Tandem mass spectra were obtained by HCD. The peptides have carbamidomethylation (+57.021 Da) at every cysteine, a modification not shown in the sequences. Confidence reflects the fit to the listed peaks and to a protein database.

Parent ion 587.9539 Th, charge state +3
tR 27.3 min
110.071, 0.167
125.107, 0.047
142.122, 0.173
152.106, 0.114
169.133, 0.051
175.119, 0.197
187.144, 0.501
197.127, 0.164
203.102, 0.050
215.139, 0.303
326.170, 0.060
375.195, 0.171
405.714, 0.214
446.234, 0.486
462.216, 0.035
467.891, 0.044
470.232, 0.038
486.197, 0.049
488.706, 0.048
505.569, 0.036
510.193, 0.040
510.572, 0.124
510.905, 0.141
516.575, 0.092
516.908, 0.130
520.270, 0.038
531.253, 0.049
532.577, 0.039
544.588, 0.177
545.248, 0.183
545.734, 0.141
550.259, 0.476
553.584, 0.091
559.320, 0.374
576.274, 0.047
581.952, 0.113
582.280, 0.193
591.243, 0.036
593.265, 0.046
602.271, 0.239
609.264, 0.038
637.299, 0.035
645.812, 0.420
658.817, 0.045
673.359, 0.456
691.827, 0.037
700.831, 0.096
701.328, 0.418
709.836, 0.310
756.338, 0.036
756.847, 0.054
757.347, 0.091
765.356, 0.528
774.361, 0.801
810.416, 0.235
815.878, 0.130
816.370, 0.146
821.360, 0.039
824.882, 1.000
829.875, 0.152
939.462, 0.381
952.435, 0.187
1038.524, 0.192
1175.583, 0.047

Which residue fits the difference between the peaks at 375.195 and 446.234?
The gap equals 71.039 and corresponds to alanine (A), which has a residue mass of 71.037.

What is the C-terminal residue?
Arginine (R).

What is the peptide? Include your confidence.
LTEQDHVEHNLAAER (prob. 99%)

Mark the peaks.
175.119 y1, 375.195 y3, 446.234 y4, 559.320 y5, 673.359 y6, 810.416 y7, 405.714 y7 2+, 939.462 y8, 470.232 y8 2+, 1038.524 y9, 1175.583 y10, 645.812 y11 2+, 709.836 y12 2+, 774.361 y13 2+, 516.575 y13 3+, 824.882 y14 2+, 550.259 y14 3+, 215.139 b2, 952.435 b8, 545.248 b9 2+, 602.271 b10 2+, 658.817 b11 2+, 637.299 y11-NH3 2+, 700.831 y12-H2O 2+, 701.328 y12-NH3 2+, 765.356 y13-H2O 2+, 815.878 y14-H2O 2+, 816.370 y14-NH3 2+, 197.127 b2-H2O, 326.170 b3-H2O, 593.265 b10-H2O 2+, 187.144 a2, 581.952 parent-H2O 3+, 582.280 parent-NH3 3+, 510.193 internal EQDH, 110.071 imm. H, 516.908 y13 3+ isotope